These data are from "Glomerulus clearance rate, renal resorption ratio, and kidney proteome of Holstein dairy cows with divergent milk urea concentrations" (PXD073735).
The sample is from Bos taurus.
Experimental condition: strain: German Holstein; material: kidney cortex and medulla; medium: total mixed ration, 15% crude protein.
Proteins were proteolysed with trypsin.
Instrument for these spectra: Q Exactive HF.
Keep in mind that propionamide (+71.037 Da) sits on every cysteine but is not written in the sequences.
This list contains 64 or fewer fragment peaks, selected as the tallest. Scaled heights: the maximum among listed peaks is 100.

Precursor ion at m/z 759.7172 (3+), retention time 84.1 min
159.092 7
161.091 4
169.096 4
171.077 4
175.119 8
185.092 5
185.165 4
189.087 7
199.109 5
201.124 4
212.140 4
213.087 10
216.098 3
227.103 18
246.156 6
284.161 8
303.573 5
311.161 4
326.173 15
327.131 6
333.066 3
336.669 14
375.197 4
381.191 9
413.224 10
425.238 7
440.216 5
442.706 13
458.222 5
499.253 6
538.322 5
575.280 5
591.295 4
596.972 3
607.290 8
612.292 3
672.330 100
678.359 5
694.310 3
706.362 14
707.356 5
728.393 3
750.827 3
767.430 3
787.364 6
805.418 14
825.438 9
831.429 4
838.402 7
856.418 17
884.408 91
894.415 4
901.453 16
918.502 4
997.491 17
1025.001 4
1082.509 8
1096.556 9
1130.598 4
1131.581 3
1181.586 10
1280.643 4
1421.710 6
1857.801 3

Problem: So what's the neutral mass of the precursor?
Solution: 2276.130 Da, found by subtracting 1.00728 from the m/z and multiplying the difference by 3.

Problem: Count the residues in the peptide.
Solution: 21 residues.

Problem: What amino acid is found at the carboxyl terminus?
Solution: Arginine, written R.

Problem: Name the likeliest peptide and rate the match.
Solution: TSLSSPPWPEVVLPDPAEEAR (0.99)

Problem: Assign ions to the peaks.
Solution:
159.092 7 immonium W
161.091 4 a2
169.096 4 int. PA
171.077 4 b2-H2O
175.119 8 y1
185.092 5 int. SP
185.165 4 ?
189.087 7 b2
199.109 5 int. PE-CO
201.124 4 int. SL
212.140 4 ?
213.087 10 int. PD
216.098 3 ?
227.103 18 int. PE
246.156 6 y2
284.161 8 b3-H2O
303.573 5 ?
311.161 4 ?
326.173 15 int. PEV
327.131 6 ?
333.066 3 ?
336.669 14 y6++
375.197 4 y3
381.191 9 int. PPW
413.224 10 ?
425.238 7 int. PEVV
440.216 5 ?
442.706 13 y8++
458.222 5 b5-H2O
499.253 6 y9++
538.322 5 int. PEVVL
575.280 5 y5
591.295 4 ?
596.972 3 ?
607.290 8 int. PPWPE
612.292 3 ?
672.330 100 y6
678.359 5 ?
694.310 3 ?
706.362 14 ?
707.356 5 ?
728.393 3 ?
750.827 3 ?
767.430 3 ?
787.364 6 y7
805.418 14 ?
825.438 9 ?
831.429 4 ?
838.402 7 b8-H2O
856.418 17 b8
884.408 91 y8
894.415 4 ?
901.453 16 y16++
918.502 4 ?
997.491 17 y9
1025.001 4 ?
1082.509 8 b10
1096.556 9 y10
1130.598 4 ?
1131.581 3 ?
1181.586 10 b11
1280.643 4 b12
1421.710 6 y13
1857.801 3 ?

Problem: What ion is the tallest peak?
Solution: The m/z 672.330 peak is y6, meaning the last 6 residues (PAEEAR), charge 1+.

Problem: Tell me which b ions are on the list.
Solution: b2, b8, b10, b11 and b12.

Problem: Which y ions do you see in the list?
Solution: y1, y2, y3, y5, y6, y7, y8, y9, y10, y13 and y16.

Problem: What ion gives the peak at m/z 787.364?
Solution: The identity of the m/z 787.364 peak is y7: the last 7 residues (DPAEEAR), charge 1+.